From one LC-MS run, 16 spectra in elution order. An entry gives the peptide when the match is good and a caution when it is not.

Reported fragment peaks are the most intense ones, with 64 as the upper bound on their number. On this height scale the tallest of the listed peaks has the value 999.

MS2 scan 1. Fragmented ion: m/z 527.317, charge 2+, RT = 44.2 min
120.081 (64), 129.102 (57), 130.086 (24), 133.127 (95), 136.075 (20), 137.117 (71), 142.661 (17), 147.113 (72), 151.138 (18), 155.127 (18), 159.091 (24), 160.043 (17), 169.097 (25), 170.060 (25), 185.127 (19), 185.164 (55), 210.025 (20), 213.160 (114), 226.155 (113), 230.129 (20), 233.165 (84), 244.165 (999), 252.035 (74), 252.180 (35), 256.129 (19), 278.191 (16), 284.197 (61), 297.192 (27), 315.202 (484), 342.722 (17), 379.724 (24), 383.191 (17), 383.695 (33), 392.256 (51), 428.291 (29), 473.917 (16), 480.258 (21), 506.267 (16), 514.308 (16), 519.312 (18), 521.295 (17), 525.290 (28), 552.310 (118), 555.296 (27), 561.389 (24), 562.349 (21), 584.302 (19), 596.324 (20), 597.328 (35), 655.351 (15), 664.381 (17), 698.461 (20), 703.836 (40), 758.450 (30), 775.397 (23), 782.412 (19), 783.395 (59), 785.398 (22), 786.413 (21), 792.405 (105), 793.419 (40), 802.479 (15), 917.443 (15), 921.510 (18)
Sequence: no confident match
Precursor neutral mass: 1052.619 Da

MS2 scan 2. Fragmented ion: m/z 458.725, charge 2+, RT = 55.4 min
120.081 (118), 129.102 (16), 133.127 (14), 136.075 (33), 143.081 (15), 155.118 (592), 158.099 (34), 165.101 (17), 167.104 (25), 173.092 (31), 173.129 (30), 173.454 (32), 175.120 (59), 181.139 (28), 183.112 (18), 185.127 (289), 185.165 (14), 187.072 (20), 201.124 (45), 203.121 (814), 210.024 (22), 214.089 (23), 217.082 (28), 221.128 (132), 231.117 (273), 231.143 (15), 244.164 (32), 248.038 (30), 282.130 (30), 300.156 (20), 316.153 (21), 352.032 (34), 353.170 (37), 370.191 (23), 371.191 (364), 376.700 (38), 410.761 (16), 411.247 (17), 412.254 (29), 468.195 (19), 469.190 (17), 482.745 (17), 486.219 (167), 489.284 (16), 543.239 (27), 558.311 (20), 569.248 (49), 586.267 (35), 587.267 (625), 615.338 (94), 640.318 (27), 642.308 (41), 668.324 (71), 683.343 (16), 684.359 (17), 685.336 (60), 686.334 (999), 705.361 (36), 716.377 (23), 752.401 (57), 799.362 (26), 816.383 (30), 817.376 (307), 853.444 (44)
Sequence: VMVTDADR[Label:13C(6)15N(4)] (very high)
Formula: C30[13C]6H63N7[15N]4O14S | Precursor neutral mass: 915.435 Da | Residues the ladder does not order: none
Assignments: int VT-CO at 173.13, int VT-H2O at 183.11, y1 at 185.13, int DA at 187.07, int VT at 201.12, a2 at 203.12, int TD at 217.08, b2 at 231.12, y2 at 300.16, int VTD at 316.15, y3 at 371.19, y4-NH3 at 469.19, y4 at 486.22, y5 at 587.27, y6-H2O at 668.32, y6 at 686.33, y7-H2O at 799.36, y7 at 817.38

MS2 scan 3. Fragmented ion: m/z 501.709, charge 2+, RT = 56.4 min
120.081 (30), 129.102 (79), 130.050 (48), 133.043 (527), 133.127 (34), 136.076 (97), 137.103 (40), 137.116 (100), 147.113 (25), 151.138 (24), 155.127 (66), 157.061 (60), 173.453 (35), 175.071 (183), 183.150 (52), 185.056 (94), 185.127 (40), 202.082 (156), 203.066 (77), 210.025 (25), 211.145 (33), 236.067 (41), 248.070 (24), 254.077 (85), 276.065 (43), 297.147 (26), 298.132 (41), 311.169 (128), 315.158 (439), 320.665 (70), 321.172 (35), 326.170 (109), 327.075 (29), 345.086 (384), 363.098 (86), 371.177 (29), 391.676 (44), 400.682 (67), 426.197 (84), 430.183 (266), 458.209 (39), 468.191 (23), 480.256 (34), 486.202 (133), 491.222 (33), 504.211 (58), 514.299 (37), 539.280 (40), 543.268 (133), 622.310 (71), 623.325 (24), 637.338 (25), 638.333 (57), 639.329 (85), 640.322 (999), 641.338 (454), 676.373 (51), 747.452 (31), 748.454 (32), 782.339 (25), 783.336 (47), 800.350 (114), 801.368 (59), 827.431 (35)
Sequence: DSC[Carbamidomethyl]PLDC[Carbamidomethyl]K[Label:13C(6)15N(2)] (very high)
Formula: C32[13C]6H63N9[15N]2O16S2 | Precursor neutral mass: 1001.403 Da | Residues the ladder does not order: D1-S2
Assignments: C(cam) immonium at 133.04, y1-H2O at 137.12, y1 at 155.13, a2 at 175.07, int PL-CO at 183.15, b2-H2O at 185.06, b2 at 203.07, int PL at 211.15, int SC[Carbamidomethyl] at 248.07, int DC[Carbamidomethyl] at 276.07, y2-H2O at 297.15, y2-NH3 at 298.13, y2 at 315.16, y5++ at 320.67, int PLD at 326.17, b3-H2O at 345.09, b3 at 363.10, int C[Carbamidomethyl]PL at 371.18, y6-H2O++ at 391.68, y6++ at 400.68, y3 at 430.18, int SC[Carbamidomethyl]PL at 458.21, int C[Carbamidomethyl]PLD at 486.20, y4 at 543.27, y5-H2O at 622.31, y5 at 640.32, y6-H2O at 782.34, y6 at 800.35

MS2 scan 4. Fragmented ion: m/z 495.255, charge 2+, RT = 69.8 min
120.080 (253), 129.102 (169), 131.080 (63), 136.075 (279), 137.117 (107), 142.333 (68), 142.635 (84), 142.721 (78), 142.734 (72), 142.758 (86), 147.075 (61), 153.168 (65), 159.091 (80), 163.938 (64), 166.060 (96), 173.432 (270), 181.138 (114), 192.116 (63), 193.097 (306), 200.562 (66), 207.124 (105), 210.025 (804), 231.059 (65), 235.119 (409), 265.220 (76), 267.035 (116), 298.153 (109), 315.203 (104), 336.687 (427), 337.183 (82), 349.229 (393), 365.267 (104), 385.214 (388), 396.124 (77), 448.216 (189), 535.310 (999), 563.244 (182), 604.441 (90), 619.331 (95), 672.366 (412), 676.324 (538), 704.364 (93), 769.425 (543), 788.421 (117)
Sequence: GYPHWPAR[Label:13C(6)] (very high)
Formula: C41[13C]6H62N14O10 | Precursor neutral mass: 988.495 Da | Residues the ladder does not order: G1-Y2, P6-A7
Assignments: Y immonium at 136.08, W immonium at 159.09, y1 at 181.14, a2 at 193.10, int PH-CO at 207.12, int PH at 235.12, y5++ at 336.69, y3 at 349.23, y6++ at 385.21, y4 at 535.31, y5 at 672.37, y6 at 769.43

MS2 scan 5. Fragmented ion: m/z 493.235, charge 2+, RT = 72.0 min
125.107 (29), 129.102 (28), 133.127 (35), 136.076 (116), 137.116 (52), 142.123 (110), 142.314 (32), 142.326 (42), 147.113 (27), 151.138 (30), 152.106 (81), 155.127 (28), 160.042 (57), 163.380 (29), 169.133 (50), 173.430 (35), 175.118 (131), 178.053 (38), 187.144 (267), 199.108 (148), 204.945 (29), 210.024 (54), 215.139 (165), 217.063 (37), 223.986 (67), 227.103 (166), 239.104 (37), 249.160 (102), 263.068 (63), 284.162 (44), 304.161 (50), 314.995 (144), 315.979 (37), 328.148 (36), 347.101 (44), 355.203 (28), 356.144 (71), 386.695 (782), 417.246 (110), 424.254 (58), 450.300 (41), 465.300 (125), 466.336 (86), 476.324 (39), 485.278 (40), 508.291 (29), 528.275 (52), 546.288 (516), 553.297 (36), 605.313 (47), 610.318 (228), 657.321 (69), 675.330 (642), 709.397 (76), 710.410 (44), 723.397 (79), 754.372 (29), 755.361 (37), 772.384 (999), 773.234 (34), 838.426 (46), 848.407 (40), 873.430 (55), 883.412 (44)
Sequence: M[Oxidation]DLGEC[Carbamidomethyl]LK[Label:2H(4)] (high)
Formula: C39H64[2H]4N10O15S2 | Precursor neutral mass: 984.455 Da | Residues the ladder does not order: C6-L7
Assignments: y1-H2O at 133.13, y1 at 151.14, b2 at 263.07, y3 at 424.25, y4 at 553.30, y5 at 610.32, y6 at 723.40, y7 at 838.43

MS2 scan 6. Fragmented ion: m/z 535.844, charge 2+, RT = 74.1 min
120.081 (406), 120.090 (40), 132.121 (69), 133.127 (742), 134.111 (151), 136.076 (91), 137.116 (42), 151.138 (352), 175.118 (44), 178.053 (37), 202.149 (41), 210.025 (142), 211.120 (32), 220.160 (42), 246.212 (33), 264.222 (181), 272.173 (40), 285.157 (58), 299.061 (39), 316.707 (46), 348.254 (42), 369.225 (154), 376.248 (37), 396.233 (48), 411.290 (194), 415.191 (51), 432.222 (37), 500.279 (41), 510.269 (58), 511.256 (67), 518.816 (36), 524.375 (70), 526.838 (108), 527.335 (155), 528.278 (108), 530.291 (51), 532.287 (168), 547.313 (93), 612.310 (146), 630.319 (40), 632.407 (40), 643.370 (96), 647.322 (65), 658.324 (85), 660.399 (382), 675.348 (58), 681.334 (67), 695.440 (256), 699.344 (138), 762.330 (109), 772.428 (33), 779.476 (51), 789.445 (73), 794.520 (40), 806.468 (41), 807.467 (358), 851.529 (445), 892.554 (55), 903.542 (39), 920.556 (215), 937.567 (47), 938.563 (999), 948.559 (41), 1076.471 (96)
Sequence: K[Label:2H(4)]SGVGNIFIK[Label:2H(4)] (very high)
Formula: C49H75[2H]8N13O13 | Precursor neutral mass: 1069.673 Da | Residues the ladder does not order: G3-V4, G5-N6
Assignments: F immonium at 120.08, y1-H2O at 133.13, y1-NH3 at 134.11, y1 at 151.14, b2-H2O at 202.15, b2 at 220.16, y2-H2O at 246.21, y2 at 264.22, int GNI at 285.16, a4 at 348.25, b4 at 376.25, y3 at 411.29, int GNIF at 432.22, y4 at 524.38, precursor-H2O++ at 526.84, precursor-NH3++ at 527.34, b6-NH3 at 530.29, b6 at 547.31, a7 at 632.41, b7-NH3 at 643.37, b7 at 660.40, y6 at 695.44, a8 at 779.48, b8 at 807.47, y8 at 851.53, a9 at 892.55, b9 at 920.56, y9 at 938.56

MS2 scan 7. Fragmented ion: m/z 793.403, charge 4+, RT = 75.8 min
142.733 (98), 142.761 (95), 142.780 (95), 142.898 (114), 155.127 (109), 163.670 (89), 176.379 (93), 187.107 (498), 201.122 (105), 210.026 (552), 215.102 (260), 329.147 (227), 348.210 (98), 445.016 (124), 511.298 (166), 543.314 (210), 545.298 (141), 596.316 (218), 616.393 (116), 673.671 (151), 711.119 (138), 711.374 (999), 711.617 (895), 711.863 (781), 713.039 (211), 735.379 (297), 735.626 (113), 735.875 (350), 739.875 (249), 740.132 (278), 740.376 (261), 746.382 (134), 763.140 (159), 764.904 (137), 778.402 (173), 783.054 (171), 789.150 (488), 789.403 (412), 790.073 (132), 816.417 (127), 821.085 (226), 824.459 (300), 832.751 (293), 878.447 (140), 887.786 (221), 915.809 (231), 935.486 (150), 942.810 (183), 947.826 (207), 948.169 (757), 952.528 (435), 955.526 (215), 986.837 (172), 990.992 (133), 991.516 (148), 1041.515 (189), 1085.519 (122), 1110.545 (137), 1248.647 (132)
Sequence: DVNPGGK[Label:13C(6)15N(2)]EETPGQR[Label:13C(6)15N(4)]PAVTETHQLAELNEK[Label:13C(6)15N(2)] (high)
Formula: C114[13C]18H214N32[15N]8O49 | Precursor neutral mass: 3169.583 Da | Residues the ladder does not order: D1-V2, G5-E8, T10-G12, Q13-E19, A24-E25, L26-E28
Assignments: y1 at 155.13, a2 at 187.11, int VT at 201.12, b2 at 215.10, b3 at 329.15, int PGGK[Label:13C(6)15N(2)] at 348.21, y4 at 511.30, y9++ at 545.30, y6 at 711.37, b21+++ at 740.38, y20+++ at 746.38, b22+++ at 783.05, precursor-NH3++++ at 789.15, y21+++ at 789.40, y7 at 824.46, y25+++ at 915.81, y8-NH3 at 935.49, y26+++ at 948.17, y8 at 952.53, b19++ at 990.99, y17++ at 991.52, b20++ at 1041.52

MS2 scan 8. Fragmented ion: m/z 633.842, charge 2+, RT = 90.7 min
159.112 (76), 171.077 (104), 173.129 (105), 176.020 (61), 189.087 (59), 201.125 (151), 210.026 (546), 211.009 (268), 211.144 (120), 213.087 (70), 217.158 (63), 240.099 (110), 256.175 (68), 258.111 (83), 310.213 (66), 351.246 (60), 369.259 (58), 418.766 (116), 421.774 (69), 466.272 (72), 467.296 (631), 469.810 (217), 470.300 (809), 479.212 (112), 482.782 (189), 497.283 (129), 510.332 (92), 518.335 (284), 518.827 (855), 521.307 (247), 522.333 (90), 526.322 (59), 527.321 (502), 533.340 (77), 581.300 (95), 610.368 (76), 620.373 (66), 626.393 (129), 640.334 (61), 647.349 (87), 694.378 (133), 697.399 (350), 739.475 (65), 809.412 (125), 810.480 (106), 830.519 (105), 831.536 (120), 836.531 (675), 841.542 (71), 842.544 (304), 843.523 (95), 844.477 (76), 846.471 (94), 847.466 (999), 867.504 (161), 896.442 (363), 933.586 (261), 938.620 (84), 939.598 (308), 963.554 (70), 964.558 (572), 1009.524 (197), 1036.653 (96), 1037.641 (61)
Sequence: STNPGISIGDVAK[Label:13C(6)15N(2)] (high)
Formula: C47[13C]6H91N13[15N]2O20 | Precursor neutral mass: 1265.669 Da | Residues the ladder does not order: S1-T2, G9-K13
Assignments: b2-H2O at 171.08, b2 at 189.09, y10++ at 482.78, y5 at 497.28, y6 at 610.37, y7 at 697.40, b9-H2O at 809.41, y8 at 810.48, y9 at 867.50, y10 at 964.56

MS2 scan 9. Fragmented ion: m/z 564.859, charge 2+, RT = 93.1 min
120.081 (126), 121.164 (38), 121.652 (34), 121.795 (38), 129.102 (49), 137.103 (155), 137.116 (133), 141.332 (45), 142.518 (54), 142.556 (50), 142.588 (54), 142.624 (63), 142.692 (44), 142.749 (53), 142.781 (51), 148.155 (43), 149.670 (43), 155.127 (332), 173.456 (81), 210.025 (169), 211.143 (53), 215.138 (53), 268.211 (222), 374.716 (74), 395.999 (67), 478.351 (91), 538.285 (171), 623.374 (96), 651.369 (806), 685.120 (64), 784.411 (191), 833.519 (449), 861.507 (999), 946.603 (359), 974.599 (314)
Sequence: R[Label:13C(6)15N(4)]LEEIPLIK[Label:13C(6)15N(2)] (very high)
Formula: C39[13C]12H91N7[15N]6O14 | Precursor neutral mass: 1127.703 Da | Residues the ladder does not order: R1-E4
Assignments: y1-H2O at 137.12, y1 at 155.13, int IP at 211.14, y2 at 268.21, b6++ at 374.72, y4 at 478.35, b4 at 538.29, a5 at 623.37, b5 at 651.37, b7 at 861.51, b8 at 974.60

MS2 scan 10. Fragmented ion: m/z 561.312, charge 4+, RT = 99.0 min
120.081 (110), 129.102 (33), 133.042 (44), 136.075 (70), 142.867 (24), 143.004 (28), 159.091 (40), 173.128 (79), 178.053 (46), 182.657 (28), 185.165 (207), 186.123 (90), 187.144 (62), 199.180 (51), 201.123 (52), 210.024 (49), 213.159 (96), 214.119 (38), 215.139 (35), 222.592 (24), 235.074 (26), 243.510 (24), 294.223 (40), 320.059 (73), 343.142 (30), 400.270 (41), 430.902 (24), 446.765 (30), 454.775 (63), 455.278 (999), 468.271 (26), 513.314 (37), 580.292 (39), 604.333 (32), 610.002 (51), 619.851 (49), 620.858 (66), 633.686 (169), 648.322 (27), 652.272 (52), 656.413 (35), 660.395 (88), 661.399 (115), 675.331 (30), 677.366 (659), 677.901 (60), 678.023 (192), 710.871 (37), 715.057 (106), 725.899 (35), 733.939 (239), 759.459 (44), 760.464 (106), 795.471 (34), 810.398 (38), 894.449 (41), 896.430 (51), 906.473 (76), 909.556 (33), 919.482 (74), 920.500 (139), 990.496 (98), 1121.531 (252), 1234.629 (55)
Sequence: VLMATNR[Label:13C(6)]PDTLDPALMR[Label:13C(6)]PGR[Label:13C(6)] (moderate)
Precursor neutral mass: 2241.219 Da
Assignments: a2 at 185.17, int TL-CO at 187.14, b2 at 213.16, int TL at 215.14, y8-NH3++ at 446.77, y8++ at 455.28, y16+++ at 610.00, y11++ at 619.85, y17+++ at 633.69, y12++ at 677.37, y19+++ at 715.06, y13++ at 725.90, y7-NH3 at 795.47, y8 at 909.56

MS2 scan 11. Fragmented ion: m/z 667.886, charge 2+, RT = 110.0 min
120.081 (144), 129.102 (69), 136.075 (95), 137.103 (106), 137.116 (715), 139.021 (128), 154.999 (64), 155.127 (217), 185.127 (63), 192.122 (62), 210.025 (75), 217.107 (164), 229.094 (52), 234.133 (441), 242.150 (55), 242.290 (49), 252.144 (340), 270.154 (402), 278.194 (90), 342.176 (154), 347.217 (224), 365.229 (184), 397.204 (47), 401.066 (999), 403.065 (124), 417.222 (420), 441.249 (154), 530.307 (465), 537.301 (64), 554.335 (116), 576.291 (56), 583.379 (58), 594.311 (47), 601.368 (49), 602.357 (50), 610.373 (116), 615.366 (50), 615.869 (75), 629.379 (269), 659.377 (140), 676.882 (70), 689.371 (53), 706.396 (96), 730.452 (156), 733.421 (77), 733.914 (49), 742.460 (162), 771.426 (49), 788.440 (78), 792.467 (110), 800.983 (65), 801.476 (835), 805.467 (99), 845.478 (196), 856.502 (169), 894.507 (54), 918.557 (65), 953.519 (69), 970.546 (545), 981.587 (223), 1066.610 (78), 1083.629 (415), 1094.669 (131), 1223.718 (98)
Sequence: DK[Label:13C(6)15N(2)]LNNLVLFDK[Label:13C(6)15N(2)] (very high)
Formula: C48[13C]12H99N11[15N]4O18 | Precursor neutral mass: 1333.757 Da | Residues the ladder does not order: none
Assignments: F immonium at 120.08, y1-H2O at 137.12, y1 at 155.13, int NN at 229.09, b2-H2O at 234.13, b2 at 252.14, y2 at 270.15, int LNN at 342.18, b3-H2O at 347.22, b3 at 365.23, y3 at 417.22, int NNLV at 441.25, y4 at 530.31, b5-NH3 at 576.29, y10-H2O++ at 601.37, y10++ at 610.37, y5 at 629.38, precursor-NH3++ at 659.38, b6-NH3 at 689.37, b6 at 706.40, y6 at 742.46, b7-NH3 at 788.44, b7 at 805.47, y7 at 856.50, b8 at 918.56, y8-NH3 at 953.52, y8 at 970.55, y9-NH3 at 1066.61, y9 at 1083.63

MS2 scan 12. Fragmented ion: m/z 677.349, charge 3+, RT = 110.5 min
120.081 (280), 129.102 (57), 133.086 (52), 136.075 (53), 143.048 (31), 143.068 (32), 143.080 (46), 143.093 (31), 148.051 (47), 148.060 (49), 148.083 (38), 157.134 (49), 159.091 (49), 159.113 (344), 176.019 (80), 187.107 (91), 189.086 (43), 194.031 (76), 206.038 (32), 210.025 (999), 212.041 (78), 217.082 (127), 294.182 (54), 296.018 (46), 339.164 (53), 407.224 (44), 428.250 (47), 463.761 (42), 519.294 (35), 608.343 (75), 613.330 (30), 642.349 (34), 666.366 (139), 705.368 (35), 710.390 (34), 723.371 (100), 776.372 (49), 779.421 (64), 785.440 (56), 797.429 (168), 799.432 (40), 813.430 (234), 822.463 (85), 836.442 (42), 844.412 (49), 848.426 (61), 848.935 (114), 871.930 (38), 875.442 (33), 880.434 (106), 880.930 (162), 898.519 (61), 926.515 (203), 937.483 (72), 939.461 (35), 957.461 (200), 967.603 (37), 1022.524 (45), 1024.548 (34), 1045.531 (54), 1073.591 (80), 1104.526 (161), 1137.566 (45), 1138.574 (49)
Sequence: R[Label:13C(6)15N(4)]PPSAFFLFC[Carbamidomethyl]SEYR[Label:13C(6)15N(4)]PK[Label:13C(6)15N(2)] (high)
Formula: C76[13C]18H136N14[15N]10O23S | Precursor neutral mass: 2029.025 Da | Residues the ladder does not order: R1-A5, E12-K16
Assignments: F immonium at 120.08, Y immonium at 136.08, b7++ at 407.22, b8++ at 463.76, b5 at 519.29, b6 at 666.37, y5 at 710.39, y6-H2O at 779.42, a7 at 785.44, y6 at 797.43, b7 at 813.43, y14-NH3++ at 875.44, b14-H2O++ at 880.93, a8 at 898.52, b8 at 926.52, y7-H2O at 939.46, y7 at 957.46, b9 at 1073.59, y8 at 1104.53

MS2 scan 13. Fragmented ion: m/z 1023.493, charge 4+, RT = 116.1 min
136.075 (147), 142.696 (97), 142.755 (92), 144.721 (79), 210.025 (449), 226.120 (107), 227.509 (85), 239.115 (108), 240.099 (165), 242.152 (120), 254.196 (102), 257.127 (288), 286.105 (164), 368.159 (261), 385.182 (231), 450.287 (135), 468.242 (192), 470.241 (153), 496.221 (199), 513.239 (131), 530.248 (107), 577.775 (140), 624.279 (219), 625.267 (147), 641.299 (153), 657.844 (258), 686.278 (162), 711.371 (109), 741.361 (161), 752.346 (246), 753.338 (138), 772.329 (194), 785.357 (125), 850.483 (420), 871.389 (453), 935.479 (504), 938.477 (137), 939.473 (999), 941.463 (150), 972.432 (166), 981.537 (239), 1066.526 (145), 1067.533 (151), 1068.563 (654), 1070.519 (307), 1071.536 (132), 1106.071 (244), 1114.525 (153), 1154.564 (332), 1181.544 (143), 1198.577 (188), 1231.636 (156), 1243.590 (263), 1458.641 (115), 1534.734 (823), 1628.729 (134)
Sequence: TQHEEFVTSLAQQQQQQQQQQQQLQMPQMEAEVK[Label:13C(6)15N(2)] (high)
Formula: C164[13C]6H272N50[15N]2O61S2 | Precursor neutral mass: 4089.943 Da | Residues the ladder does not order: T1-E4, L10-A11, Q12-L24, P27-E32, V33-K34
Assignments: b4-NH3++ at 240.10, y2 at 254.20, int QQQ at 385.18, y8++ at 470.24, b4 at 496.22, b9++ at 530.25, b10-H2O++ at 577.78, b5 at 625.27, b13-H2O++ at 741.36, b6 at 772.33, b7 at 871.39, y8 at 939.47, b8 at 972.43, y9 at 1070.52, b10-H2O at 1154.56, y10-NH3 at 1181.54, y10 at 1198.58, b11 at 1243.59

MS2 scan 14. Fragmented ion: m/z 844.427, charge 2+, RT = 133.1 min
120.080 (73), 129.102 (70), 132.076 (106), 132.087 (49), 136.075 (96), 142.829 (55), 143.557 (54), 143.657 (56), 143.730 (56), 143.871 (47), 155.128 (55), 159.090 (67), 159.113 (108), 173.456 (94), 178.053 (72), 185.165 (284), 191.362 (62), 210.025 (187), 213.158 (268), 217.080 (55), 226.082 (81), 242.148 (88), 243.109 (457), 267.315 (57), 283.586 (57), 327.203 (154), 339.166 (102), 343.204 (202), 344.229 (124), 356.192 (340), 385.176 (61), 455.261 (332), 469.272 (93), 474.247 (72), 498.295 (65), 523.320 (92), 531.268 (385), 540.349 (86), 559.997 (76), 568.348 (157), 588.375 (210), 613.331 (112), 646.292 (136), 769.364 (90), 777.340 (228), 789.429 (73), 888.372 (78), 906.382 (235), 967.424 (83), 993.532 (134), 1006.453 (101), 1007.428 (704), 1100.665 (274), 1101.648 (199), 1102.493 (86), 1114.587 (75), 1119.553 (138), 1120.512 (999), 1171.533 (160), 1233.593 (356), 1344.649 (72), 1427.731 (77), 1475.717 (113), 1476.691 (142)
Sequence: VINQILTEMDGMSTK[Label:13C(6)15N(2)] (very high)
Formula: C64[13C]6H122N16[15N]2O25S2 | Precursor neutral mass: 1686.839 Da | Residues the ladder does not order: V1-I2, S13-T14
Assignments: y1 at 155.13, a2 at 185.17, b2 at 213.16, int QI at 242.15, int NQ at 243.11, b3 at 327.20, y3 at 343.20, int INQ at 356.19, b4 at 455.26, y4 at 474.25, y5 at 531.27, a5 at 540.35, b5 at 568.35, y6 at 646.29, y7 at 777.34, y8-H2O at 888.37, y8 at 906.38, y9 at 1007.43, y10-H2O at 1102.49, y10 at 1120.51, y11 at 1233.59, y12-NH3 at 1344.65, y13 at 1475.72

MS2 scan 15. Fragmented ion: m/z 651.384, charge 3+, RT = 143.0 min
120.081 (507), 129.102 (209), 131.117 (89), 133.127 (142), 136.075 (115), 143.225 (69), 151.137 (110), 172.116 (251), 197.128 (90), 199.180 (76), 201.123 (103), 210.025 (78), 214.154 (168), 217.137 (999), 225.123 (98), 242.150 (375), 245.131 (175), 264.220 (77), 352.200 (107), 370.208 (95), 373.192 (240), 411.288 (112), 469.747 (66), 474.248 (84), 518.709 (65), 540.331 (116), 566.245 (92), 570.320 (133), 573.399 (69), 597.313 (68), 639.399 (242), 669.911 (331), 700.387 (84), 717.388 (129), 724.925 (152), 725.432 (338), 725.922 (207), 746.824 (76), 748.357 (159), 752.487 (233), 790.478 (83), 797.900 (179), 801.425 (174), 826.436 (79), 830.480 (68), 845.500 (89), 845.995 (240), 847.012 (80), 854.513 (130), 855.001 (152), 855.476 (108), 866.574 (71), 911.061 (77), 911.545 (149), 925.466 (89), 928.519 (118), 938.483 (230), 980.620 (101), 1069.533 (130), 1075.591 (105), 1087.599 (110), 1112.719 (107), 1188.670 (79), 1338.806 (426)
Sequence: MLQIQPEK[Label:2H(4)]DIIVEFIK[Label:2H(4)] (very high)
Formula: C90H142[2H]8N20O25S | Precursor neutral mass: 1951.130 Da | Residues the ladder does not order: I4-Q5, P6-E7, K8-I10
Assignments: F immonium at 120.08, y1-H2O at 133.13, y1 at 151.14, int LQ-CO at 214.15, a2 at 217.14, int LQ at 242.15, b2 at 245.13, y2 at 264.22, int QIQ at 370.21, b3 at 373.19, y3 at 411.29, int PEK[Label:2H(4)]D at 474.25, y4 at 540.33, b5-NH3 at 597.31, y5 at 639.40, y11++ at 669.91, y12-H2O++ at 724.93, y12-NH3++ at 725.43, y6 at 752.49, y13++ at 790.48, y14-H2O++ at 845.50, y14-NH3++ at 846.00, y14++ at 854.51, y15++ at 911.06, y9 at 1112.72, y11 at 1338.81

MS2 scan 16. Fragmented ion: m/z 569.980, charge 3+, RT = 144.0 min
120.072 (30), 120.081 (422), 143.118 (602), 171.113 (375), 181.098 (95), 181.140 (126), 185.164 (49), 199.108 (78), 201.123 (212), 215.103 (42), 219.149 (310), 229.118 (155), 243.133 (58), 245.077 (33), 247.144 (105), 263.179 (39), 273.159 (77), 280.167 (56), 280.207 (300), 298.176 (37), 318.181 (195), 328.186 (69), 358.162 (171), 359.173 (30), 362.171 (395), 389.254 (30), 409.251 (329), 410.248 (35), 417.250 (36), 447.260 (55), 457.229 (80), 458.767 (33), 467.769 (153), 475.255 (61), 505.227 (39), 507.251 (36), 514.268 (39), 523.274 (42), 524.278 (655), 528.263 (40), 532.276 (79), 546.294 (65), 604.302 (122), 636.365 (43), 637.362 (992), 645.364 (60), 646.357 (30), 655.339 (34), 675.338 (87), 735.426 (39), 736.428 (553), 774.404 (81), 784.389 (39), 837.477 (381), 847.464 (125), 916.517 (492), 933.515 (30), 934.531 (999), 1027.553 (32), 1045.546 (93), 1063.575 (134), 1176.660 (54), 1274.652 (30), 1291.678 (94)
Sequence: AVFVDLEPTVIDEVR[Label:13C(6)] (very high)
Formula: C71[13C]6H124N18O25 | Precursor neutral mass: 1706.918 Da | Residues the ladder does not order: A1-V2
Assignments: F immonium at 120.08, a2 at 143.12, b2 at 171.11, int PT-H2O at 181.10, y1 at 181.14, int PT at 199.11, int TV at 201.12, int VD at 215.10, int VF-CO at 219.15, int DL at 229.12, int LE at 243.13, int DE at 245.08, int VF at 247.14, y2-NH3 at 263.18, int PTV-H2O at 280.17, y2 at 280.21, int PTV at 298.18, b3 at 318.18, int VDL at 328.19, int DLE at 358.16, int FVD at 362.17, a4 at 389.25, y3 at 409.25, b4 at 417.25, int VDLE at 457.23, y8-H2O++ at 458.77, y8++ at 467.77, int FVDL at 475.26, y4-NH3 at 507.25, b5-H2O at 514.27, y4 at 524.28, b5 at 532.28, y5 at 637.36, b6 at 645.36, y6 at 736.43, b7 at 774.40, y7 at 837.48, y8-H2O at 916.52, y8 at 934.53, y9 at 1063.58, y10 at 1176.66, y11-NH3 at 1274.65, y11 at 1291.68

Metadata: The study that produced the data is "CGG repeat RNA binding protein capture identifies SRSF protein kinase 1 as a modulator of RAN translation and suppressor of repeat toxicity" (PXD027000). Sample species: Homo sapiens. The study captures proteins bound to CGG repeat RNA inside cells to find regulators of repeat-associated non-AUG (RAN) translation in FXTAS. HEK293T cells were SILAC-labelled, with light cells expressing a PP7-tagged AUG-nLuc control RNA, medium cells a CGG100 repeat RNA and heavy cells a GGGGCC70 repeat RNA. Tagged RNAs were pulled down via FLAG-tagged PP7 coat protein under basal conditions or after thapsigargin-induced stress, in two independent experiments. Triplex SILAC HEK293T, PP7-tagged RNA baits captured with PCP-3xFLAG on M2 FLAG beads; on-bead DTT reduction and trypsin digestion; 50 cm PepMap C18 nano-LC, 180 min gradient; Orbitrap Fusion. The sample: strain: HEK293T; material: cells; extract: FLAG pull-down of PP7-tagged RNA. The protease used was trypsin. Acquisition details: instrument Orbitrap Fusion, fragmentation HCD.